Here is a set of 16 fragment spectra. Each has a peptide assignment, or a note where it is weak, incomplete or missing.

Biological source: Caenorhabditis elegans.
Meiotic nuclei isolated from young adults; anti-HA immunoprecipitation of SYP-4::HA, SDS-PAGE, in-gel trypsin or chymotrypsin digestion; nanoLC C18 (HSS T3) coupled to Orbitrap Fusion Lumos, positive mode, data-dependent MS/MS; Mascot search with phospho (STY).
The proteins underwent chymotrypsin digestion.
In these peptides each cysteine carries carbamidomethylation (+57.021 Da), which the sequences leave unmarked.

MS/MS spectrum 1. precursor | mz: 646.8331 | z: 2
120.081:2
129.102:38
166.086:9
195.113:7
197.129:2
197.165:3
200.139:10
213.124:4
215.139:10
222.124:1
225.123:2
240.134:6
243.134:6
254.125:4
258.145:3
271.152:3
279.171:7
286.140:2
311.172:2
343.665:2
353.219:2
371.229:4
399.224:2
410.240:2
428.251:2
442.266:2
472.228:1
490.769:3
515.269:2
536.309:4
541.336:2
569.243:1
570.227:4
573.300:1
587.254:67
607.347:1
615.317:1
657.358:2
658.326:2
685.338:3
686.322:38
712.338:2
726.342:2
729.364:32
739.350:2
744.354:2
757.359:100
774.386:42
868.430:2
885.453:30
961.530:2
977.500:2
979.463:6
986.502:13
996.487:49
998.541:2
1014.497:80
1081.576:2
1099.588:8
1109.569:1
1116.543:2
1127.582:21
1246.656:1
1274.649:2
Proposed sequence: NRGSGDVAKELF (very high, 99%)
Peaks accounted for:
m/z 120.081: imm F
m/z 166.086: y1
m/z 200.139: int(AK)
m/z 215.139: int(EL-CO)
m/z 225.123: int(EL-H2O)
m/z 240.134: int(KE-H2O)
m/z 243.134: int(EL)
m/z 254.125: b2-NH3
m/z 258.145: int(KE)
m/z 271.152: b2
m/z 279.171: y2
m/z 286.140: int(DVA)
m/z 343.665: b7++
m/z 353.219: int(KEL-H2O)
m/z 371.229: int(KEL)
m/z 428.251: int(VAKE)
m/z 442.266: int(AKEL)
m/z 472.228: b5
m/z 536.309: y4
m/z 569.243: b6-H2O
m/z 570.227: b6-NH3
m/z 587.254: b6
m/z 607.347: y5
m/z 658.326: a7
m/z 686.322: b7
m/z 729.364: a8
m/z 739.350: b8-H2O
m/z 757.359: b8
m/z 868.430: b9-NH3
m/z 885.453: b9
m/z 986.502: a10
m/z 996.487: b10-H2O
m/z 1014.497: b10
m/z 1099.588: a11
m/z 1109.569: b11-H2O
m/z 1127.582: b11

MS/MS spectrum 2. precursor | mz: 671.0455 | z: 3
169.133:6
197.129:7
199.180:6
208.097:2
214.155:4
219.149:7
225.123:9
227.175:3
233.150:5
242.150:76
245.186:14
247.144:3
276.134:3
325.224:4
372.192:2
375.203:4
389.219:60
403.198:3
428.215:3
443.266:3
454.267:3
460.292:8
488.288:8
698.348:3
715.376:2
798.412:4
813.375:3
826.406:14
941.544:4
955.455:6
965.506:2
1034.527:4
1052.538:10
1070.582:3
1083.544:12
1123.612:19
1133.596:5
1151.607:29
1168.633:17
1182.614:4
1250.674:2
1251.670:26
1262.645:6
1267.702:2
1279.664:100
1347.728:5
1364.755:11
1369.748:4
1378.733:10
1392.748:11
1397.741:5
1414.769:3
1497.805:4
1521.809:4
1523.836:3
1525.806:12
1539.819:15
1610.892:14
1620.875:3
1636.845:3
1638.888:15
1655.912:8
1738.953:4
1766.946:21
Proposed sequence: LQFVPVKEPREESVQIL (high, 90%)
Peaks accounted for:
m/z 214.155: a2
m/z 225.123: b2-NH3
m/z 227.175: y2-H2O
m/z 242.150: b2
m/z 245.186: y2
m/z 325.224: int(PVK)
m/z 372.192: b3-NH3
m/z 375.203: int(QFV)
m/z 389.219: b3
m/z 443.266: int(FVPV)
m/z 454.267: int(PVKE)
m/z 460.292: a4
m/z 488.288: b4
m/z 698.348: int(PREESV)
m/z 941.544: b8
m/z 1070.582: y9
m/z 1521.809: b13-H2O
m/z 1523.836: y13
m/z 1539.819: b13
m/z 1610.892: a14
m/z 1620.875: b14-H2O
m/z 1638.888: b14
m/z 1738.953: a15
m/z 1766.946: b15

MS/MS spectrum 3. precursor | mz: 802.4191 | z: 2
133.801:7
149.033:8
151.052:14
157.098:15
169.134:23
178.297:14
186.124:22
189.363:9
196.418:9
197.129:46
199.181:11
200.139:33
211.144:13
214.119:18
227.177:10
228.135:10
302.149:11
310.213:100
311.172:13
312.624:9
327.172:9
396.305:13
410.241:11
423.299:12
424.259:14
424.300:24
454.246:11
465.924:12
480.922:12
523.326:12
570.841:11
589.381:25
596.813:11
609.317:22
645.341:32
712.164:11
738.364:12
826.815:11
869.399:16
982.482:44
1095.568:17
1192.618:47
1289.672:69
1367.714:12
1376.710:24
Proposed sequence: NISPPLLMETRWF (very high, 99%)
Peaks accounted for:
m/z 200.139: a2
m/z 228.135: b2
m/z 596.813: y9++
m/z 609.317: y4
m/z 645.341: y10++
m/z 738.364: y5
m/z 869.399: y6
m/z 982.482: y7
m/z 1095.568: y8
m/z 1192.618: y9
m/z 1289.672: y10
m/z 1376.710: y11

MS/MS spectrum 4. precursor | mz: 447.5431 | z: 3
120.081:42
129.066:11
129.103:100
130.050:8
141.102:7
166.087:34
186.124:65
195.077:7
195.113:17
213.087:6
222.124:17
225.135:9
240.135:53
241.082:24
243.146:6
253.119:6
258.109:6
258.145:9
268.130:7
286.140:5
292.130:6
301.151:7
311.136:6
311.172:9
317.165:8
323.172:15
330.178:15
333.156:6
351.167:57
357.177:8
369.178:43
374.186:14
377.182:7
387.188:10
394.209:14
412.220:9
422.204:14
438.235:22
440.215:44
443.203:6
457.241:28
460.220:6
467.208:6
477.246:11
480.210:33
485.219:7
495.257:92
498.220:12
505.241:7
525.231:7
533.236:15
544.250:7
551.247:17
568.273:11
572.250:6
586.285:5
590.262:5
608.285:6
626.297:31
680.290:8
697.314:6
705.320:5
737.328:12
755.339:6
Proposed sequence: EKEAQEMGKGSF (very high, 99%)
Peaks accounted for:
m/z 120.081: imm F
m/z 166.087: y1
m/z 186.124: int(GK)
m/z 240.135: b2-H2O
m/z 243.146: int(GKG)
m/z 253.119: y2
m/z 258.109: int(QE)
m/z 258.145: b2
m/z 292.130: y3-H2O
m/z 317.165: int(MGK)
m/z 330.178: int(GKGS)
m/z 369.178: b3-H2O
m/z 374.186: int(MGKG)
m/z 387.188: b3
m/z 438.235: y4
m/z 440.215: b4-H2O
m/z 457.241: int(KEAQ)
m/z 477.246: y5-H2O
m/z 495.257: y5
m/z 533.236: y10-H2O++
m/z 568.273: b5-H2O
m/z 586.285: b5
m/z 608.285: y6-H2O
m/z 626.297: y6
m/z 697.314: b6-H2O
m/z 737.328: y7-H2O
m/z 755.339: y7

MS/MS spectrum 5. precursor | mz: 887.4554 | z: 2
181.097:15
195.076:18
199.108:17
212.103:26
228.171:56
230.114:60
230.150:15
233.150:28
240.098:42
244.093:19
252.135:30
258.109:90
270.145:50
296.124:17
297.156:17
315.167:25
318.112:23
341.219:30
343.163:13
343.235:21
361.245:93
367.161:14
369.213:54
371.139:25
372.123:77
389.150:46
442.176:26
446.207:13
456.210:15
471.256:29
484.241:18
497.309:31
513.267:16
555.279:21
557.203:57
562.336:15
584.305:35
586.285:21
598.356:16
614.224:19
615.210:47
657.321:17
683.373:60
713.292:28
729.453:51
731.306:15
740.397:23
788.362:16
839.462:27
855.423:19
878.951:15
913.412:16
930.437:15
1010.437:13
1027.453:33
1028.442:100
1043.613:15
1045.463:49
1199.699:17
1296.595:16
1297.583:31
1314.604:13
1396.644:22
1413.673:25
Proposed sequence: QEMADGVKADPTAVKTL (very high, 99%)
Peaks accounted for:
m/z 181.097: int(PT-H2O)
m/z 199.108: int(PT)
m/z 228.171: int(VK)
m/z 230.114: a2
m/z 230.150: int(KT)
m/z 233.150: y2
m/z 240.098: b2-H2O
m/z 244.093: int(ADG)
m/z 252.135: int(PTA-H2O)
m/z 258.109: b2
m/z 270.145: int(PTA)
m/z 315.167: int(KAD)
m/z 318.112: int(MAD)
m/z 343.163: int(ADGV)
m/z 343.235: y3-H2O
m/z 361.245: y3
m/z 369.213: int(PTAV)
m/z 371.139: b3-H2O
m/z 372.123: b3-NH3
m/z 389.150: b3
m/z 442.176: b4-H2O
m/z 497.309: int(PTAVK)
m/z 557.203: b5-H2O
m/z 598.356: int(PTAVKT)
m/z 614.224: b6-H2O
m/z 615.210: b6-NH3
m/z 713.292: b7-H2O
m/z 729.453: y7
m/z 731.306: b7
m/z 878.951: prec-NH3++
m/z 913.412: b9-NH3
m/z 930.437: b9
m/z 1027.453: b10-H2O
m/z 1028.442: b10-NH3
m/z 1043.613: y10
m/z 1045.463: b10
m/z 1199.699: y12
m/z 1296.595: b13-H2O
m/z 1297.583: b13-NH3
m/z 1314.604: b13
m/z 1396.644: b14-NH3
m/z 1413.673: b14

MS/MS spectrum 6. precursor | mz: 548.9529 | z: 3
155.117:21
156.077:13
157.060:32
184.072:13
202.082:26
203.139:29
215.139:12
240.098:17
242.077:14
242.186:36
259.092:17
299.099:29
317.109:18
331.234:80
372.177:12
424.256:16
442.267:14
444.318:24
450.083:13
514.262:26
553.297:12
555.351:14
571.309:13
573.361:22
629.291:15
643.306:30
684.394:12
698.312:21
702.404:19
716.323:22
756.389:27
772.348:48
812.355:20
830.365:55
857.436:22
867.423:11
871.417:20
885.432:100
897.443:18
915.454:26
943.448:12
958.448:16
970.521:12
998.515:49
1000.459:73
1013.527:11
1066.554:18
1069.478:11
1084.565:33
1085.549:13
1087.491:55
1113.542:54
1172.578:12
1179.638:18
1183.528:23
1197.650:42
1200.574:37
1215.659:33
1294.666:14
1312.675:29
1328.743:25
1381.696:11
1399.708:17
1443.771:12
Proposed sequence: GGSDLERDLEEIKAL (very high, 99%)
Peaks accounted for:
m/z 184.072: b3-H2O
m/z 202.082: b3
m/z 203.139: y2
m/z 299.099: b4-H2O
m/z 317.109: b4
m/z 331.234: y3
m/z 372.177: int(LEE)
m/z 442.267: int(EIKA)
m/z 444.318: y4
m/z 514.262: int(DLER)
m/z 555.351: y5-H2O
m/z 573.361: y5
m/z 684.394: y6-H2O
m/z 698.312: b7-NH3
m/z 702.404: y6
m/z 812.355: b8-H2O
m/z 830.365: b8
m/z 915.454: a9
m/z 943.448: b9
m/z 1183.528: b11-H2O
m/z 1197.650: y10-H2O
m/z 1215.659: y10
m/z 1328.743: y11
m/z 1443.771: y12

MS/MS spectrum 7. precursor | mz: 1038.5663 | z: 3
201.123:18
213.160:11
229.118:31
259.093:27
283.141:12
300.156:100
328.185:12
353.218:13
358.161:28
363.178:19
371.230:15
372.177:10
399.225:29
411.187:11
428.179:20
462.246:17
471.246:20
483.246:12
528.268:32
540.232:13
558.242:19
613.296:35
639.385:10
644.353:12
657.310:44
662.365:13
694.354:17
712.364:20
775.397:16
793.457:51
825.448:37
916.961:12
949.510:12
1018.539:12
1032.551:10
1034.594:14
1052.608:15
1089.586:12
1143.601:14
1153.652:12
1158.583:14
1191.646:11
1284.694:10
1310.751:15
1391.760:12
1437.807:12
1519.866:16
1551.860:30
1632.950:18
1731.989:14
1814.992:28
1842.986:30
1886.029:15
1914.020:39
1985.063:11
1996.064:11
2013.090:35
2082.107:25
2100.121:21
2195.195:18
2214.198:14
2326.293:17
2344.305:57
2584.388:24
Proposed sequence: ADLVEEIPTGGDGKVIKVTGVQNPGHAVSIL (high, 90%)
Peaks accounted for:
m/z 300.156: b3
m/z 328.185: int(DLV)
m/z 358.161: int(VEE)
m/z 363.178: int(PGHA)
m/z 371.230: a4
m/z 372.177: int(EEI)
m/z 399.225: b4
m/z 428.179: int(PTGGD)
m/z 462.246: int(PGHAV)
m/z 471.246: int(LVEE)
m/z 528.268: b5
m/z 639.385: y6
m/z 657.310: b6
m/z 793.457: y8
m/z 1018.539: y10-NH3
m/z 1191.646: y12
m/z 1391.760: y14
m/z 1519.866: y15
m/z 1632.950: y16
m/z 2326.293: y24-H2O
m/z 2344.305: y24

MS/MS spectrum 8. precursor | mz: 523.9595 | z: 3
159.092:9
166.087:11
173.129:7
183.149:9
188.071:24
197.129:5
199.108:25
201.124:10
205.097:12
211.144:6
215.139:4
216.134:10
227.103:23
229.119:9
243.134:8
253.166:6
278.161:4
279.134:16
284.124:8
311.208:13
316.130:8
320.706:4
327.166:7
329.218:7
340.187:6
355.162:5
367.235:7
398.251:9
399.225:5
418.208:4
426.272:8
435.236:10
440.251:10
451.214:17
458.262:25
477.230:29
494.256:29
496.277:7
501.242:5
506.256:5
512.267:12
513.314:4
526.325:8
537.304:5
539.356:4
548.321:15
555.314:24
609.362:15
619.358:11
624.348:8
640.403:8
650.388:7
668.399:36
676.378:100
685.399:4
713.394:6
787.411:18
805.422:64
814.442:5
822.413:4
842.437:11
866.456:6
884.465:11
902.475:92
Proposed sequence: SKIEPLPEGAIRPY (very high, 99%)
Peaks accounted for:
m/z 183.149: int(PL-CO)
m/z 199.108: b2-NH3
m/z 211.144: int(PL)
m/z 215.139: int(IE-CO)
m/z 216.134: b2
m/z 227.103: int(EP)
m/z 243.134: int(IE)
m/z 278.161: b5++
m/z 279.134: y2
m/z 284.124: int(PEG)
m/z 311.208: b3-H2O
m/z 329.218: b3
m/z 340.187: int(IEP)
m/z 355.162: int(PEGA)
m/z 398.251: int(GAIR)
m/z 418.208: y3-NH3
m/z 435.236: y3
m/z 440.251: b4-H2O
m/z 458.262: b4
m/z 537.304: b5-H2O
m/z 548.321: y4
m/z 555.314: b5
m/z 619.358: y5
m/z 624.348: int(PEGAIR)
m/z 640.403: a6
m/z 650.388: b6-H2O
m/z 668.399: b6
m/z 676.378: y6
m/z 787.411: y7-H2O
m/z 805.422: y7
m/z 884.465: y8-H2O
m/z 902.475: y8

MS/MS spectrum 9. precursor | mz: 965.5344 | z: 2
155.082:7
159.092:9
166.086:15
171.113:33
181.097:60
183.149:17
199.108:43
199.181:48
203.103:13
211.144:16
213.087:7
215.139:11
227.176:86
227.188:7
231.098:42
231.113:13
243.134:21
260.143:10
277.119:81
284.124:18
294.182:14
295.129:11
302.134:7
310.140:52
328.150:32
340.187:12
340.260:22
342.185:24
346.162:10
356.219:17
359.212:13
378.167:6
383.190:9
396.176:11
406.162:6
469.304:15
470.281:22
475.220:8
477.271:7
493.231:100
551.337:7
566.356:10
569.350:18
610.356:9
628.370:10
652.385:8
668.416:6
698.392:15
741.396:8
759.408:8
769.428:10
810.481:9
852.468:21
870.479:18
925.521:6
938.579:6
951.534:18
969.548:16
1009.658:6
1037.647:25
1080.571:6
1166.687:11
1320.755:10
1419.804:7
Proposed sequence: LLLEPIMKVEATVPTEF (very high, 99%)
Peaks accounted for:
m/z 166.086: y1
m/z 199.181: a2
m/z 227.176: b2
m/z 277.119: y2-H2O
m/z 284.124: int(EAT-H2O)
m/z 295.129: y2
m/z 302.134: int(EAT)
m/z 310.140: int(PTE-H2O)
m/z 328.150: int(PTE)
m/z 340.187: int(LEP)
m/z 340.260: b3
m/z 342.185: int(PIM)
m/z 356.219: int(LLE)
m/z 359.212: int(MKV)
m/z 378.167: y3-H2O
m/z 396.176: y3
m/z 469.304: b4
m/z 470.281: int(PIMK)
m/z 475.220: y4-H2O
m/z 493.231: y4
m/z 566.356: b5
m/z 569.350: int(PIMKV)
m/z 610.356: b11-H2O++
m/z 698.392: int(PIMKVE)
m/z 810.481: b7
m/z 938.579: b8
m/z 1037.647: b9
m/z 1166.687: b10
m/z 1320.755: b12-H2O

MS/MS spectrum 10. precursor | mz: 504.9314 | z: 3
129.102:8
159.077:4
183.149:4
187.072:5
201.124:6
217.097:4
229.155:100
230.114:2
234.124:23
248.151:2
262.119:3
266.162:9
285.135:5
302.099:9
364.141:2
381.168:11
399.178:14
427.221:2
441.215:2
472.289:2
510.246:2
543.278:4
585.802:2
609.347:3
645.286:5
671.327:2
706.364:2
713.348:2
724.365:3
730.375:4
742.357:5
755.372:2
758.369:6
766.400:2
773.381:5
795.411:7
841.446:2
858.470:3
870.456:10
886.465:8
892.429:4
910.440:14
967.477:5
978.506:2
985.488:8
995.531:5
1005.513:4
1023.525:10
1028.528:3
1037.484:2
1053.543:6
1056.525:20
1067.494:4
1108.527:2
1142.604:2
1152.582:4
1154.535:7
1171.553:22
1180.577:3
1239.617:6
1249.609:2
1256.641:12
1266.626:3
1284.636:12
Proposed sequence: NFHKGSAKDADLPL (very high, 99%)
Peaks accounted for:
m/z 159.077: int(SA)
m/z 187.072: int(DA)
m/z 229.155: y2
m/z 234.124: a2
m/z 262.119: b2
m/z 266.162: int(HK)
m/z 285.135: int(FH)
m/z 302.099: int(DAD)
m/z 381.168: b3-H2O
m/z 399.178: b3
m/z 427.221: b8-NH3++
m/z 510.246: b4-NH3
m/z 671.327: b6
m/z 742.357: b7
m/z 870.456: b8
m/z 967.477: b9-H2O
m/z 985.488: b9
m/z 1028.528: a10
m/z 1056.525: b10
m/z 1154.535: b11-NH3
m/z 1171.553: b11
m/z 1256.641: a12
m/z 1266.626: b12-H2O
m/z 1284.636: b12

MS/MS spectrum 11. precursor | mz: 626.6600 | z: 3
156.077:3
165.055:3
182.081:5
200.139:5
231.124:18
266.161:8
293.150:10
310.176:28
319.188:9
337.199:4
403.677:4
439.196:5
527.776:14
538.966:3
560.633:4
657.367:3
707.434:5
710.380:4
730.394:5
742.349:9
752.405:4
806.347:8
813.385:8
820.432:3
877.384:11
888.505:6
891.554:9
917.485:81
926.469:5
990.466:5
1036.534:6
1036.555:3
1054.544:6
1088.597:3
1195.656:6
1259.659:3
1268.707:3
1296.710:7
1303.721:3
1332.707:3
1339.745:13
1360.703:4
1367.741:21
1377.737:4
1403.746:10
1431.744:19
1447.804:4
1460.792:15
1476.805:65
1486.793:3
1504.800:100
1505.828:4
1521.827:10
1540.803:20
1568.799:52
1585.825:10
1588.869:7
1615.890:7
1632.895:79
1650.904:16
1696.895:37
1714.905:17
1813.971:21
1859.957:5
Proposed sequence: TM(ox)QRSGEAIIRTAHKY (very high, 99%)
Peaks accounted for:
m/z 182.081: y1
m/z 293.150: y2-NH3
m/z 310.176: y2
m/z 337.199: int(AHK)
m/z 403.677: b7++
m/z 439.196: b8++
m/z 742.349: b7-CH4SO
m/z 806.347: b7
m/z 813.385: b8-CH4SO
m/z 877.384: b8
m/z 888.505: y7
m/z 926.469: b9-CH4SO
m/z 990.466: b9
m/z 1195.656: b11-CH4SO
m/z 1259.659: b11
m/z 1296.710: b12-CH4SO
m/z 1332.707: a12
m/z 1360.703: b12
m/z 1367.741: b13-CH4SO
m/z 1403.746: a13
m/z 1431.744: b13
m/z 1504.800: b14-CH4SO
m/z 1540.803: a14
m/z 1568.799: b14
m/z 1632.895: b15-CH4SO
m/z 1696.895: b15

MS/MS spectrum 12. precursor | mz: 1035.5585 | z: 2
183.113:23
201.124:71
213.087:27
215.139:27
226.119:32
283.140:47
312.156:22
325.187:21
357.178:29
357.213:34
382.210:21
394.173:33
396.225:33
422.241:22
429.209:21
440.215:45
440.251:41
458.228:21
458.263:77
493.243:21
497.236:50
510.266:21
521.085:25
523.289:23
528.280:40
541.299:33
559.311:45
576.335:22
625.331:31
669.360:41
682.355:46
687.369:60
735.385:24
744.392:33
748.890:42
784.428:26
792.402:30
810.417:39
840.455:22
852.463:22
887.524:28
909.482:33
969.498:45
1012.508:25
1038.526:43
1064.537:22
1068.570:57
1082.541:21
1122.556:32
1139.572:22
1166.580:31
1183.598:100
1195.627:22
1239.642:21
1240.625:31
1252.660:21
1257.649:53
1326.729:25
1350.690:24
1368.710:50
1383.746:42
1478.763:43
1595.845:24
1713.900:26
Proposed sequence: DLKTTQGPQVDGKQVETIL (very high, 99%)
Peaks accounted for:
m/z 201.124: a2
m/z 215.139: int(TI)
m/z 226.119: int(PQ)
m/z 283.140: int(QGP)
m/z 325.187: int(PQV)
m/z 357.178: int(QVE)
m/z 357.213: b3
m/z 382.210: int(GPQV)
m/z 429.209: int(DGKQ)
m/z 440.215: int(PQVD)
m/z 440.251: b4-H2O
m/z 458.228: int(QVET)
m/z 458.263: b4
m/z 497.236: int(PQVDG)
m/z 541.299: b5-H2O
m/z 559.311: b5
m/z 625.331: int(PQVDGK)
m/z 669.360: b6-H2O
m/z 687.369: b6
m/z 744.392: b7
m/z 748.890: b14++
m/z 887.524: y8
m/z 969.498: b9
m/z 1068.570: b10
m/z 1166.580: b11-NH3
m/z 1183.598: b11
m/z 1240.625: b12
m/z 1326.729: y12
m/z 1350.690: b13-H2O
m/z 1368.710: b13
m/z 1383.746: y13
m/z 1478.763: b14-H2O
m/z 1595.845: b15
m/z 1713.900: y16

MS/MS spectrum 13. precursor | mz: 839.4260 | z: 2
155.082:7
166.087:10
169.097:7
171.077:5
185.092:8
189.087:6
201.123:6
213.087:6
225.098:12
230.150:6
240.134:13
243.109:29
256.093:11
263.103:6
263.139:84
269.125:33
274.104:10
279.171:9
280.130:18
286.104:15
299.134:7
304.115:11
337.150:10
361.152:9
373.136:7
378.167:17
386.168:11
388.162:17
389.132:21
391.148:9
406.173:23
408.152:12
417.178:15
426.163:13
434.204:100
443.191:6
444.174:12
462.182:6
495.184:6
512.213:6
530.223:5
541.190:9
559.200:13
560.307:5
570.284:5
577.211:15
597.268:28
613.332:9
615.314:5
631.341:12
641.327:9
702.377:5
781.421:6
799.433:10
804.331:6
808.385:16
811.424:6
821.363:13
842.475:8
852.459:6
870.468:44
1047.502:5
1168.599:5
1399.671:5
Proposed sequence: TKKSDAPAAPSNSGSLF (very high, 99%)
Peaks accounted for:
m/z 166.087: y1
m/z 230.150: b2
m/z 279.171: y2
m/z 560.307: b5
m/z 613.332: b6-H2O
m/z 631.341: b6
m/z 781.421: b8-H2O
m/z 799.433: b8
m/z 808.385: y8
m/z 842.475: a9
m/z 852.459: b9-H2O
m/z 870.468: b9
m/z 1168.599: b12

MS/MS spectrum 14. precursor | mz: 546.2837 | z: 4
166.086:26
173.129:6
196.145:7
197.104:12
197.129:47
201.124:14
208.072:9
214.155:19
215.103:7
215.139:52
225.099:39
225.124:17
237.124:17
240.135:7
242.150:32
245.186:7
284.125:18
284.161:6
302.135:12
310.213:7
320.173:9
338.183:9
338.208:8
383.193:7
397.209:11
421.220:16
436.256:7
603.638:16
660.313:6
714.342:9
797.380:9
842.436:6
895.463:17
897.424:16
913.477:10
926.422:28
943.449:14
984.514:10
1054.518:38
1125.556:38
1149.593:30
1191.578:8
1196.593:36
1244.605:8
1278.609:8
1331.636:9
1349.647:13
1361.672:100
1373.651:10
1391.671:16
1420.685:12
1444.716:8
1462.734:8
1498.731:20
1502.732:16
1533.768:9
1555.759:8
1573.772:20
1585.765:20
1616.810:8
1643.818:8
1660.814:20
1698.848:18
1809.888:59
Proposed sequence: ELIQISHPDDREALEKAAF (high, 90%)
Peaks accounted for:
m/z 166.086: y1
m/z 215.139: a2
m/z 225.124: b2-H2O
m/z 237.124: y2
m/z 320.173: int(ISH-H2O)
m/z 338.183: int(ISH)
m/z 338.208: b3-H2O
m/z 436.256: y4
m/z 1149.593: y10
m/z 1361.672: y12
m/z 1498.731: y13
m/z 1585.765: y14
m/z 1698.848: y15
m/z 1809.888: y16-NH3

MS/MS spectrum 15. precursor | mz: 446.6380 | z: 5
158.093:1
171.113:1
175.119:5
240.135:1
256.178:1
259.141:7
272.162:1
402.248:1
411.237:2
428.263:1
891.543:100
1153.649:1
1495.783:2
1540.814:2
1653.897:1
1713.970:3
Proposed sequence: RVENEKEKRLEELHEKY (low, 60%); or other (low, 40%)
Peaks accounted for:
m/z 256.178: b2
m/z 1540.814: b12
m/z 1653.897: b13

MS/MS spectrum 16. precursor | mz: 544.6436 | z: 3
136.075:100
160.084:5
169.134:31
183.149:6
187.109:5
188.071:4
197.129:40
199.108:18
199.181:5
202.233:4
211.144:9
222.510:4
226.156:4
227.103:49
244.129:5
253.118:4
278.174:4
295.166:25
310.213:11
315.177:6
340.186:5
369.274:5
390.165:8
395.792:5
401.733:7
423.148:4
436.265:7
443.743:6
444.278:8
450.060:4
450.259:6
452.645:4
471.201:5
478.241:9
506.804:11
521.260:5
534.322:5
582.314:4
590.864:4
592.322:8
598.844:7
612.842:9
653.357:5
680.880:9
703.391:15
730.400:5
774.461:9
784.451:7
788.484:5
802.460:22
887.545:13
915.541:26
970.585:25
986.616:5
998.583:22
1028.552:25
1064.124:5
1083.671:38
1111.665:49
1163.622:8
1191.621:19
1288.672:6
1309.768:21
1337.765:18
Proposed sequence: SARYPKVPVLPEYL (very high, 99%)
Peaks accounted for:
m/z 136.075: imm Y
m/z 295.166: y2
m/z 310.213: int(PVL)
m/z 315.177: b3
m/z 340.186: int(LPE)
m/z 390.165: int(PEY)
m/z 401.733: b7++
m/z 450.259: b8++
m/z 478.241: b4
m/z 521.260: y4
m/z 703.391: b6
m/z 774.461: a7
m/z 784.451: b7-H2O
m/z 802.460: b7
m/z 970.585: a9
m/z 998.583: b9
m/z 1083.671: a10
m/z 1111.665: b10
m/z 1309.768: a12
m/z 1337.765: b12